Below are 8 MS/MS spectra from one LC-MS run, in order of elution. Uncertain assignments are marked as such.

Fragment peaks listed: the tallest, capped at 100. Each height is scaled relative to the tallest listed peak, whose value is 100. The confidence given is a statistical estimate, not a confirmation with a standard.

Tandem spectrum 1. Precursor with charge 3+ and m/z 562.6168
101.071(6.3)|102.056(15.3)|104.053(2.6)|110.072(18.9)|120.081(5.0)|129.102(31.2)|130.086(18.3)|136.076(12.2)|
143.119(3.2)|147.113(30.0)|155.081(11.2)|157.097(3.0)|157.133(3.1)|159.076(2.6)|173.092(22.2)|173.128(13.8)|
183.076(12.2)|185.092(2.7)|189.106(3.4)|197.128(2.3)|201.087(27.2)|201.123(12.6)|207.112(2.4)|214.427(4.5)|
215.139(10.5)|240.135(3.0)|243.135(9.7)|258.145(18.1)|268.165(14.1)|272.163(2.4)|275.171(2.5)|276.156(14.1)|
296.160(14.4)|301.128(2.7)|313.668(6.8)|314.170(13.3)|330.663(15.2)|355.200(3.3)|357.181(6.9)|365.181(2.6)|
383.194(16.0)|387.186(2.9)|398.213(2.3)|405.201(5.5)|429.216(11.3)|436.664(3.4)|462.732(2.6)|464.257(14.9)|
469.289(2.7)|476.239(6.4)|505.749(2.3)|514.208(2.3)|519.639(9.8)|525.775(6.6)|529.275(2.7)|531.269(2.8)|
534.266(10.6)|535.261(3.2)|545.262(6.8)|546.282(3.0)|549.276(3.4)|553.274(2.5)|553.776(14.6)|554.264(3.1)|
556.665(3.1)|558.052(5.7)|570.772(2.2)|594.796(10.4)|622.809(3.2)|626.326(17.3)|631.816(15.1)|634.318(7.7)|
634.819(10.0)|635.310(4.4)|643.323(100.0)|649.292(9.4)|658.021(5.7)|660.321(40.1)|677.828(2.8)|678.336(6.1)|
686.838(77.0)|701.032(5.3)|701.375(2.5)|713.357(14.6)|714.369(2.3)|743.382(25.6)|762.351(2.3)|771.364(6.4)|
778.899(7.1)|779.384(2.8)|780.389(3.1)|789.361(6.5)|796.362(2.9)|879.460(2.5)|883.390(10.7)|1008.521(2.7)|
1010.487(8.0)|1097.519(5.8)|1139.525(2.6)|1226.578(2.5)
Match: EAISPGRSVEPSAEEK
Confidence: very high, 99%
Molecular formula: C70H116N20O28 | Protein: NHS-like protein 2 (Nhsl2, B1AXH1) | Order not shown by the fragments: G6-V9, P11-S12
Peak assignments: a1 at 102.056 | y1-H2O at 129.102 | y1-NH3 at 130.086 | y1 at 147.113 | internal-PG at 155.081 | internal-SP-CO at 157.097 | internal-SA at 159.076 | a2 at 173.092 | internal-IS-CO at 173.128 | b2-H2O at 183.076 | internal-SP at 185.092 | b2 at 201.087 | internal-IS at 201.123 | y2-H2O at 258.145 | internal-AIS at 272.163 | y2 at 276.156 | b3-H2O at 296.160 | b3 at 314.170 | y6++ at 330.663 | internal-ISPG at 355.200 | b4-H2O at 383.194 | y3-H2O at 387.186 | internal-SPGR at 398.213 | y3 at 405.201 | y4 at 476.239 | y5-H2O at 545.262 | b11-NH3++ at 553.776 | y11++ at 594.796 | internal-PGRSVE at 626.326 | y12-H2O++ at 634.318 | y12-H2O++ isotope at 634.819 | y12++ at 643.323 | y6 at 660.321 | y13-H2O++ at 677.828 | y13++ at 686.838 | y14++ at 743.382 | y15++ at 778.899 | y7 at 789.361

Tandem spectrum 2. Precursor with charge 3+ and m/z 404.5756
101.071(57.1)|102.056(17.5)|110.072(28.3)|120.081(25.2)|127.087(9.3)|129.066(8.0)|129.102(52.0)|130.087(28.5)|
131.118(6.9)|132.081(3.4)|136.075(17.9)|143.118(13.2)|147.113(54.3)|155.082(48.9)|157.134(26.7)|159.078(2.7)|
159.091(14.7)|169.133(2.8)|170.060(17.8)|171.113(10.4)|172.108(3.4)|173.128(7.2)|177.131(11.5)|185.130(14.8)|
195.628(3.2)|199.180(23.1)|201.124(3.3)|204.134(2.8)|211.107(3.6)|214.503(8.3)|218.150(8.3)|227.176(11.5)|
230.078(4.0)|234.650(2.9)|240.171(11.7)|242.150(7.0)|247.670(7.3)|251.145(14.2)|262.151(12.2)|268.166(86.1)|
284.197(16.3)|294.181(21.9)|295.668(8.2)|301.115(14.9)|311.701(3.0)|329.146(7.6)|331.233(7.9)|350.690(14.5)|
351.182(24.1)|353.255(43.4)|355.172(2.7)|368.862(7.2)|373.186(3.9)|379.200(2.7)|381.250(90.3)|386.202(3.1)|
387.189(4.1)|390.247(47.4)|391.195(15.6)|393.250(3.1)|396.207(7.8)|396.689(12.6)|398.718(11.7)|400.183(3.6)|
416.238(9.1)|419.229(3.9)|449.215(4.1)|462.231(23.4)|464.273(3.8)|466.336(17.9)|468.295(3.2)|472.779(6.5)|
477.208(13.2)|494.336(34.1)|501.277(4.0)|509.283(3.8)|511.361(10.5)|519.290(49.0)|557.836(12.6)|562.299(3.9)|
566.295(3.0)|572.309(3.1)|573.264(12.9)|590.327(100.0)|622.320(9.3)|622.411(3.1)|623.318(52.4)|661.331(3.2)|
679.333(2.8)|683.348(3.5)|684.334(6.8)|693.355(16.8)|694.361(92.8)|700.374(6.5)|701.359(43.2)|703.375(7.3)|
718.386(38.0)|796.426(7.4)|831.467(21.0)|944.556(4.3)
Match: LVPALQNSITR
Confidence: low, 55%
Peak assignments: imm. Q at 101.071 | internal-VPA at 268.166 | y5++ at 295.668 | y6-H2O++ at 350.690 | y6-NH3++ at 351.182 | a4 at 353.255 | b4 at 381.250 | y7++ at 416.238 | a5 at 466.336 | b5 at 494.336 | y5 at 590.327 | y6-H2O at 700.374 | y6-NH3 at 701.359 | y6 at 718.386 | y7 at 831.467

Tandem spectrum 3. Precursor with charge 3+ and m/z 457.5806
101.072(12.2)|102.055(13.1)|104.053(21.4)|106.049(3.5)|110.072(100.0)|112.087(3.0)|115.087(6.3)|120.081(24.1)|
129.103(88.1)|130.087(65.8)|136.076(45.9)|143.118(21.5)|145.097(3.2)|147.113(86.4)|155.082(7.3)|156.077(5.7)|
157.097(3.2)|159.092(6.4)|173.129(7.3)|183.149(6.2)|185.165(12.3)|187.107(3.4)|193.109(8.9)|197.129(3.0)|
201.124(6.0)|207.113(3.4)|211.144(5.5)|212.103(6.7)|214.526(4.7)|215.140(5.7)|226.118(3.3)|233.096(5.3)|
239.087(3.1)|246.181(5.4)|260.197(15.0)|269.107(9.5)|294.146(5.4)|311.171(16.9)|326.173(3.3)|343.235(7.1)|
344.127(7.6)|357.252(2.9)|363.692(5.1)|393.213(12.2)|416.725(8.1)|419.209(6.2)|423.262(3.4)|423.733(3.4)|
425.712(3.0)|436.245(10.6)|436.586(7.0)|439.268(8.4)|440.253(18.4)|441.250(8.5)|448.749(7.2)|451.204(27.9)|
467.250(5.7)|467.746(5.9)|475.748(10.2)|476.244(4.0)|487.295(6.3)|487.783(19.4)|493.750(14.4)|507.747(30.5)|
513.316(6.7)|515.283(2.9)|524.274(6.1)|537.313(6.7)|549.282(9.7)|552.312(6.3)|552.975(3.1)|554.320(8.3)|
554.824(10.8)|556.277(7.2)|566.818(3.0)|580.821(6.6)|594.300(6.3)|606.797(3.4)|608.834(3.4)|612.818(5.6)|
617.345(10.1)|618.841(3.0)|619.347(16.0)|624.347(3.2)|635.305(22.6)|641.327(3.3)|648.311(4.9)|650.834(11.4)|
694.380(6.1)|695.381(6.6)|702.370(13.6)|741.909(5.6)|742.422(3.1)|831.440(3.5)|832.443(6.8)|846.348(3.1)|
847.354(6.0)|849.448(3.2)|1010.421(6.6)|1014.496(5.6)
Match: HMESRIM[Oxidation]IPLK
Confidence: very high, 99%
Molecular formula: C59H103N17O16S2 | Protein: Protein NipSnap homolog 1 (Nipsnap1, O55125) | Order not shown by the fragments: S4-M7
Peak assignments: imm. E at 102.055 | imm. M at 104.053 | imm. H at 110.072 | imm. R-NH3 at 112.087 | y1-H2O at 129.103 | y1-NH3 at 130.087 | y1 at 147.113 | y2 at 260.197 | b2 at 269.107 | y3 at 357.252 | b7++ at 451.204 | y8++ at 487.295 | b8++ at 507.747 | b9++ at 556.277 | y10-NH3++ at 608.834 | b10++ at 612.818 | y10++ at 617.345 | b8 at 1014.496

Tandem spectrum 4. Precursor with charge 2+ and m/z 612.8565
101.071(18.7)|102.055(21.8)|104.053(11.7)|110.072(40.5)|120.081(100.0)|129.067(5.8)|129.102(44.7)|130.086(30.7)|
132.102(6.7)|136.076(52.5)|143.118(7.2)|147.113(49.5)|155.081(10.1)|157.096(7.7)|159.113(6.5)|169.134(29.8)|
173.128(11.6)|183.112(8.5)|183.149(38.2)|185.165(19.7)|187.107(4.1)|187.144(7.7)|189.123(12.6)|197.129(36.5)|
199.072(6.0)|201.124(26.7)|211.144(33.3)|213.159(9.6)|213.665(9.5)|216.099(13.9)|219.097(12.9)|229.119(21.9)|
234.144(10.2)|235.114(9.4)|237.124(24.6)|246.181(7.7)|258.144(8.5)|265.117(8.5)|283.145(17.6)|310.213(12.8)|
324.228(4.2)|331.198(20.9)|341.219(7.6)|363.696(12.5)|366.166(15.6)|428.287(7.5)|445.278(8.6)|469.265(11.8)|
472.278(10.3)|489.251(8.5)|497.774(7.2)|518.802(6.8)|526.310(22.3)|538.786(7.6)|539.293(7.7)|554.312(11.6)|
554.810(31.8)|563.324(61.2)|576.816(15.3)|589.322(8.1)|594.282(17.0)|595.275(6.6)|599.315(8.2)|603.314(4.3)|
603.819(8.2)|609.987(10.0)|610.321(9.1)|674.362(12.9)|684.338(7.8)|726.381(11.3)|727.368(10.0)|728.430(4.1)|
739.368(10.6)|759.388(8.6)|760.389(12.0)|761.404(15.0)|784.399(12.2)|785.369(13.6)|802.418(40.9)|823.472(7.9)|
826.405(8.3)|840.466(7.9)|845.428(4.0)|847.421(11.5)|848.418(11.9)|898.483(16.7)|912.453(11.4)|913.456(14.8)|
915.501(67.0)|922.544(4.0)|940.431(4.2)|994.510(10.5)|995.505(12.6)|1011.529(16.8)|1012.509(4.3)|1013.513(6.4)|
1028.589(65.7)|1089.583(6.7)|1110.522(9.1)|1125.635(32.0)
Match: VPLIQRGSANGL
Confidence: very high, 99%
Molecular formula: C53H93N17O16 | Protein: Beta-adrenergic receptor kinase 1 (Grk2, Q99MK8) | Order not shown by the fragments: R6-A9
Peak assignments: imm. Q at 101.071 | y1 at 132.102 | a2 at 169.134 | y2 at 189.123 | b2 at 197.129 | internal-GSA at 216.099 | b3 at 310.213 | internal-PLI at 324.228 | b10++ at 518.802 | y11-H2O++ at 554.312 | y11-NH3++ at 554.810 | y11++ at 563.324 | y7 at 674.362 | y8-H2O at 784.399 | y8 at 802.418 | y9-NH3 at 898.483 | y9 at 915.501 | b9 at 922.544 | y10 at 1028.589 | y11 at 1125.635

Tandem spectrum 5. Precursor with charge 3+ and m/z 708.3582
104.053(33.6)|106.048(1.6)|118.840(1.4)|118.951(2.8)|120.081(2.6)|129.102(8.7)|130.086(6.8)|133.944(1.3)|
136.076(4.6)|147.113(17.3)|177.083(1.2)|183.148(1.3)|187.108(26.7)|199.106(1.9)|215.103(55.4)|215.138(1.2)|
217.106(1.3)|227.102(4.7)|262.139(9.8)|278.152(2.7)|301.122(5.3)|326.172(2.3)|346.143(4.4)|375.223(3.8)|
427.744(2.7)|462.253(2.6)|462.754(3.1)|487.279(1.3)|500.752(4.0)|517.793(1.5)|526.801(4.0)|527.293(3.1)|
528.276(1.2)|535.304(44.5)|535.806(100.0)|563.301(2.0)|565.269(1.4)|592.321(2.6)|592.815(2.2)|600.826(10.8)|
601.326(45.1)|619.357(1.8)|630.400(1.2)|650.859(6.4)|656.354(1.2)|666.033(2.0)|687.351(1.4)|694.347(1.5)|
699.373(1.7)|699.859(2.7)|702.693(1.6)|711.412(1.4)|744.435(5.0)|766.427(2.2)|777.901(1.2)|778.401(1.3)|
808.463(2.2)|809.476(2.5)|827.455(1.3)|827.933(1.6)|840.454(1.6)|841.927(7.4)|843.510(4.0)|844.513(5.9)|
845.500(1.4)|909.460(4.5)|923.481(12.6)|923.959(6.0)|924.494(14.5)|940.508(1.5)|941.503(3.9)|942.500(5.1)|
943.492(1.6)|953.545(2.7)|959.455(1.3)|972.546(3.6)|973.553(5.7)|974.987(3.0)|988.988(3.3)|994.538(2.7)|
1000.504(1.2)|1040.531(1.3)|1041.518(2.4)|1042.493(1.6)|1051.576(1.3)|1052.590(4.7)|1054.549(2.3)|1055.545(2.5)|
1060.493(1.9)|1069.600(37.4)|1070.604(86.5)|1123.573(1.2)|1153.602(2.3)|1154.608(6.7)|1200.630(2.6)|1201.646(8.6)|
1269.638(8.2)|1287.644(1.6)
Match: RVYSLFLDESRSTQYMK
Confidence: high, 90%
Molecular formula: C94H147N25O29S | Protein: RuvB-like 2 (Ruvbl2, Q9WTM5) | Order not shown by the fragments: R1-L5, L7-D8, S10-T13
Peak assignments: imm. M at 104.053 | b2-NH3++ at 120.081 | y1-H2O at 129.102 | y1-NH3 at 130.086 | imm. Y at 136.076 | y1 at 147.113 | y2 at 278.152 | y8++ at 500.752 | y9++ at 565.269 | b5 at 619.357 | parent-NH3+++ at 702.693 | b6 at 766.427 | b13++ at 777.901 | b13++ isotope at 778.401 | b14++ at 841.927 | y16-H2O++ at 974.987 | b16++ at 988.988 | b8 at 994.538 | b9 at 1123.573

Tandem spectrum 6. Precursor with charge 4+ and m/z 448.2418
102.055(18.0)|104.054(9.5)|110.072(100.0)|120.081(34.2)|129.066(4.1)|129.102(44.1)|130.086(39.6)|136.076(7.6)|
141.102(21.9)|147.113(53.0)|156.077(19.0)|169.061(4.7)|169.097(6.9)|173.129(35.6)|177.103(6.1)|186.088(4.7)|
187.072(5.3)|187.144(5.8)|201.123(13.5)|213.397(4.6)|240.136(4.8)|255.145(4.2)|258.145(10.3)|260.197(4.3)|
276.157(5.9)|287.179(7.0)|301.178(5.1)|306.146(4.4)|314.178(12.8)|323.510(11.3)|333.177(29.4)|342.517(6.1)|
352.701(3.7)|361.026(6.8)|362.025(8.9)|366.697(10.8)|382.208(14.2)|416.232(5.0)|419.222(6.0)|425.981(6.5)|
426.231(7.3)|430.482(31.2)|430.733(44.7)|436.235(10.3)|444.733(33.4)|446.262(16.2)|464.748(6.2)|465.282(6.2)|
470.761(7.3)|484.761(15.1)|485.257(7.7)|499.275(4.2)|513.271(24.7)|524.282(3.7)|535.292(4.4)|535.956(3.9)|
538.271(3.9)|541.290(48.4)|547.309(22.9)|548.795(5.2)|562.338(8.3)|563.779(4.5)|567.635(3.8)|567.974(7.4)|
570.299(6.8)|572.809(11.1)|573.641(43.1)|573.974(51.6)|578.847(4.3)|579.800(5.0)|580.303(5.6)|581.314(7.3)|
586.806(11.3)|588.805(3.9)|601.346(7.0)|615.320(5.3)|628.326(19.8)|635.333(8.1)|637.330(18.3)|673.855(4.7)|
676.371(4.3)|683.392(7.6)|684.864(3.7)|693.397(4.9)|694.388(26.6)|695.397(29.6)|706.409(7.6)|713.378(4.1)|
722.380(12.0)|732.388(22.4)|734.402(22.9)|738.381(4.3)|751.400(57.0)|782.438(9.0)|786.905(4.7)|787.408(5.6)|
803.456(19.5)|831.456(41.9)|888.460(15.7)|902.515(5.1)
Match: APFRTVMVHGFTLGEK
Confidence: very high, 99%
Molecular formula: C82H128N22O21S | Protein: Isoleucine--tRNA ligase, mitochondrial (Iars2, Q8BIJ6) | Order not shown by the fragments: F3-V8
Peak assignments: imm. E at 102.055 | imm. M at 104.054 | imm. H at 110.072 | imm. F at 120.081 | y1-H2O at 129.102 | y1-NH3 at 130.086 | a2 at 141.102 | y1 at 147.113 | internal-GE-H2O at 169.061 | b2 at 169.097 | internal-TV-CO at 173.129 | internal-GE at 187.072 | internal-TV at 201.123 | y2-H2O at 258.145 | y2 at 276.157 | internal-GFT at 306.146 | y3 at 333.177 | y15++++ at 430.482 | y15++++ isotope at 430.733 | y8++ at 444.733 | y4 at 446.262 | y14+++ at 541.290 | y5 at 547.309 | b10++ at 548.795 | y15+++ at 573.641 | y15+++ isotope at 573.974 | internal-PFRTV at 601.346 | y6-H2O at 676.371 | internal-PFRTVM at 732.388 | y7 at 751.400 | y8 at 888.460

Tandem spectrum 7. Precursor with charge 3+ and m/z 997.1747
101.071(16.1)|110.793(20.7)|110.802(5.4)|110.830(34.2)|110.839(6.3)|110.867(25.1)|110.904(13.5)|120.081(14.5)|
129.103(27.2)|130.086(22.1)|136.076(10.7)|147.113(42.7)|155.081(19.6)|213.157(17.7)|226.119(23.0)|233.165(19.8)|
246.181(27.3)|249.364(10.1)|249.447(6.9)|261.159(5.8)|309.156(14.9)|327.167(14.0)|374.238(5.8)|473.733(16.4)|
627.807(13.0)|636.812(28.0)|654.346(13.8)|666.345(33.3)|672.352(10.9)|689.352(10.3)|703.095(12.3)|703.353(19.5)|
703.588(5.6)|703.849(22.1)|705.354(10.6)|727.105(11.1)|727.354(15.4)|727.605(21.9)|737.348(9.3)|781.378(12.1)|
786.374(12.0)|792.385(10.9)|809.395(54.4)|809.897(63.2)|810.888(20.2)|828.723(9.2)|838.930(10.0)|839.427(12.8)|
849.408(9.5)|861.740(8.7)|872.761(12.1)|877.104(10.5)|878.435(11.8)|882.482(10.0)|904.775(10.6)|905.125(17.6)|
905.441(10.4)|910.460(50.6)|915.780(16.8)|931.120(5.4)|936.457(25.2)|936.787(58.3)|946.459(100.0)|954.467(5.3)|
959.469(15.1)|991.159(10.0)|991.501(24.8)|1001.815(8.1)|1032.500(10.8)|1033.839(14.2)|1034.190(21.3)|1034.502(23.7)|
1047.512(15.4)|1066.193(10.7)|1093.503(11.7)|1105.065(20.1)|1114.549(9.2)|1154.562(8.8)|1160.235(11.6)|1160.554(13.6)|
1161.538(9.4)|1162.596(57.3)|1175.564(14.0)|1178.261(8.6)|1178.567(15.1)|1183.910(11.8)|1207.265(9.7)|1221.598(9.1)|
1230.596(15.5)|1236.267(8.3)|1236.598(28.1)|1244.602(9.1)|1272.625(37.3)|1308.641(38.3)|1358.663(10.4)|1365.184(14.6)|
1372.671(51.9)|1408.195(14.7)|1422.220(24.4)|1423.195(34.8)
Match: LFPHCGRLYPEGLAQLARADDYEQVK
Confidence: high, 90%
Molecular formula: C134H205N37O39S | Protein: V-type proton ATPase subunit d 1 (Atp6v0d1, P51863) | Order not shown by the fragments: L1-F2, P3-E11, G12-Q15, L16-D20, Y22-E23
Peak assignments: imm. Q at 101.071 | imm. F at 120.081 | y1-H2O at 129.103 | y1-NH3 at 130.086 | imm. Y at 136.076 | y1 at 147.113 | a2 at 233.165 | y2 at 246.181 | b2 at 261.159 | y3 at 374.238 | y11++ at 654.346 | y5 at 666.345 | y6 at 781.378 | y15++ at 838.930 | y15++ isotope at 839.427 | y24+++ at 910.460 | parent-H2O+++ at 991.159 | parent-NH3+++ at 991.501 | b20++ at 1105.065 | b21++ at 1162.596 | b23++ at 1308.641 | y24++ at 1365.184 | b24++ at 1372.671 | b25++ at 1422.220

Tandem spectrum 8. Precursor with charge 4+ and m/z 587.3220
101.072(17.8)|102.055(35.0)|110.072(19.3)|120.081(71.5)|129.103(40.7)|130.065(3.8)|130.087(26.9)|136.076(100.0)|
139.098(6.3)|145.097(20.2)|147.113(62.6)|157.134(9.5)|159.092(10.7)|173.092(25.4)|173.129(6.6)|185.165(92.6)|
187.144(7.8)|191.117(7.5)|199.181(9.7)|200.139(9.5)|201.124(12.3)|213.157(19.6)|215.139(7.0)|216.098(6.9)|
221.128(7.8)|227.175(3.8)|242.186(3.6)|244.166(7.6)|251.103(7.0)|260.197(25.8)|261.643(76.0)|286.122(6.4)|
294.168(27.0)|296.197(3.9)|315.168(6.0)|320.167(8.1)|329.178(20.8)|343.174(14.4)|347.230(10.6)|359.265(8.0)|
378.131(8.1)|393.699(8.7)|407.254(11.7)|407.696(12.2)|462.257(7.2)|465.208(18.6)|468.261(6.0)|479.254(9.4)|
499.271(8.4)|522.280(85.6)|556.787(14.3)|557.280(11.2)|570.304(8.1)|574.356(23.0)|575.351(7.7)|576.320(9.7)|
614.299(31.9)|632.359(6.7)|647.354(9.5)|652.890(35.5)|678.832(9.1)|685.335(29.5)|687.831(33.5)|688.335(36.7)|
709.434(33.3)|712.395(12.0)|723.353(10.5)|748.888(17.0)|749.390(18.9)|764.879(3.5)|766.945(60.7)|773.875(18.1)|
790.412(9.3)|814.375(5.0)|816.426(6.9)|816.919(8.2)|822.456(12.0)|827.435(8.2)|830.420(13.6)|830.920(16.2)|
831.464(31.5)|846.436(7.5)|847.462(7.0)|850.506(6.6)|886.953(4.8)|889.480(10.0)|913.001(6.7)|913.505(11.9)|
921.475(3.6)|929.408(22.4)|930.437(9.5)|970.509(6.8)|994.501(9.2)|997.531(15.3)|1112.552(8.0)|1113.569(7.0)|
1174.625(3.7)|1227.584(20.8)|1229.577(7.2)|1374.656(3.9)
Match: RHLDYEDLGRLQYLSQVLK
Confidence: very high, 99%
Molecular formula: C105H168N30O31 | Protein: Cholesterol 24-hydroxylase (Cyp46a1, Q9WVK8) | Order not shown by the fragments: R1-H2, G9-Q12
Peak assignments: imm. Q at 101.072 | imm. E at 102.055 | imm. H at 110.072 | y1-H2O at 129.103 | y1-NH3 at 130.087 | imm. Y at 136.076 | y1 at 147.113 | internal-LS-CO at 173.129 | internal-LS at 201.124 | internal-SQ at 216.098 | y2-H2O at 242.186 | y4++ at 244.166 | y2 at 260.197 | b4++ at 261.643 | b2 at 294.168 | internal-SQV at 315.168 | b5++ at 343.174 | y3 at 359.265 | b3 at 407.254 | b6++ at 407.696 | b7++ at 465.208 | b4 at 522.280 | y5 at 574.356 | y11++ at 652.890 | b5 at 685.335 | y12++ at 709.434 | b12++ at 748.888 | b12++ isotope at 749.390 | y13++ at 766.945 | b6 at 814.375 | y14-H2O++ at 822.456 | b13++ at 830.420 | b13++ isotope at 830.920 | y14++ at 831.464 | y7 at 850.506 | b14++ at 886.953 | y15++ at 913.001 | y15++ isotope at 913.505 | b15-H2O++ at 921.475 | b7 at 929.408 | y16++ at 970.509 | b16++ at 994.501

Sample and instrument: Organism of origin: Mus musculus. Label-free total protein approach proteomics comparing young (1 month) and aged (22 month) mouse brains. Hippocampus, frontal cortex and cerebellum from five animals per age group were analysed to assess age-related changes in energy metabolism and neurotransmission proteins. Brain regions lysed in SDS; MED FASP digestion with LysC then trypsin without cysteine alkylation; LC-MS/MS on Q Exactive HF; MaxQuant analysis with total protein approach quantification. Recorded for this sample: strain: C57BL/10J; extract: SDS lysate, MED FASP LysC and trypsin digest. Enzymatic digestion was performed using trypsin. Spectra were acquired by HCD fragmentation; the instrument was Q Exactive HF.